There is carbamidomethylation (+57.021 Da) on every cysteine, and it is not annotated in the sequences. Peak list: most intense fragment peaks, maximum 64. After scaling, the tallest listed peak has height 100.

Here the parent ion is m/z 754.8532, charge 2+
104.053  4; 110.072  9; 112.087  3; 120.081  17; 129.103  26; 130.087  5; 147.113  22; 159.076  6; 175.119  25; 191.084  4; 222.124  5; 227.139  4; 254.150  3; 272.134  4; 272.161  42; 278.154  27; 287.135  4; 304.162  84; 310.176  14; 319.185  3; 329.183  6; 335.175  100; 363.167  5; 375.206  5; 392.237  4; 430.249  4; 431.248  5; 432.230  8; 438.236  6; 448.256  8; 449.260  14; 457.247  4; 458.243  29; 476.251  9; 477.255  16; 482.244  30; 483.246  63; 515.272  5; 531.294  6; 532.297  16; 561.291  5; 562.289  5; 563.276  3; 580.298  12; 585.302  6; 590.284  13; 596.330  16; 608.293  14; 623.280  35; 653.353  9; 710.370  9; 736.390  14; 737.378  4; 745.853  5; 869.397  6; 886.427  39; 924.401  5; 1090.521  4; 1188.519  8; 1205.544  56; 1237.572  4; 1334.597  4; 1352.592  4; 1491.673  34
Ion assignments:
mz,ion
112.087,imm(R-NH3)
120.081,imm(F)
175.119,y1
272.134,b2
287.135,y2-NH3
304.162,y2
585.302,b5
623.280,y5
745.853,prec-H2O++
869.397,b8-NH3
886.427,b8
924.401,y8
1090.521,b10
1188.519,b11-NH3
1205.544,b11
1237.572,y11
1334.597,b12
1352.592,y12
First choice: RDALESVDGFDER (99%)
PTMs: none | Theoretical neutral mass: 1507.6903 Da | Mass error: +1.0 ppm | Cleavages seen: 7 of 12 | Protein match: Glycosyl transferase family 2 (SRIMR7_08420, A0ABY3YVV1) | Protein positions: 160-172 | Organism: Streptomyces rimosus

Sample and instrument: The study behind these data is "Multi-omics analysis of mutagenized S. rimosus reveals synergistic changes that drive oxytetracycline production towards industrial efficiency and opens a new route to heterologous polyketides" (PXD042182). The specimen is from Streptomyces rimosus subsp. rimosus. Conditions of this sample: material: cells. Digested with trypsin. Instrument used: Q Exactive HF. Charge deconvolution was applied to those fragments whose charge was readable.